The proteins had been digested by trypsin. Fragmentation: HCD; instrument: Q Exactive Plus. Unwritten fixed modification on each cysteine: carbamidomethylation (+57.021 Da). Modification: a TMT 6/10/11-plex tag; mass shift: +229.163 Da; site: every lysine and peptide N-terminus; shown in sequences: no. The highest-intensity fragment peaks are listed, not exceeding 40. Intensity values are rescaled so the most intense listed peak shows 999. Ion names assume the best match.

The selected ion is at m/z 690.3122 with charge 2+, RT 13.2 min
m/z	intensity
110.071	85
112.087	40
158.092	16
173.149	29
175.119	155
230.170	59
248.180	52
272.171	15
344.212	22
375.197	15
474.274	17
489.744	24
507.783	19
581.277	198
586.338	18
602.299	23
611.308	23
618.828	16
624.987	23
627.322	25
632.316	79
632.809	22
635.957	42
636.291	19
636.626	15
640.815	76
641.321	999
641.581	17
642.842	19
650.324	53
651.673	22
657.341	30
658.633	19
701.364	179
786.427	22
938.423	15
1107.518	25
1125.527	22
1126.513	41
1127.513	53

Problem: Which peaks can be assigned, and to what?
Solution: y1 = 175.119; y3 = 375.197; b1 = 344.212; b3 = 586.338; b4 = 701.364; y1-NH3 = 158.092; y5-H3PO4 = 581.277; y8-H3PO4 = 938.423; b7-H3PO4++ = 489.744; b8-H3PO4 = 1107.518; p-H3PO4++ = 641.321; imm. H = 110.071; imm. R-NH3 = 112.087; tag ion = 230.170

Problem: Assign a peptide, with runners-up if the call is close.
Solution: NIEDHS(+79.97)AER
Chance of being right: 99%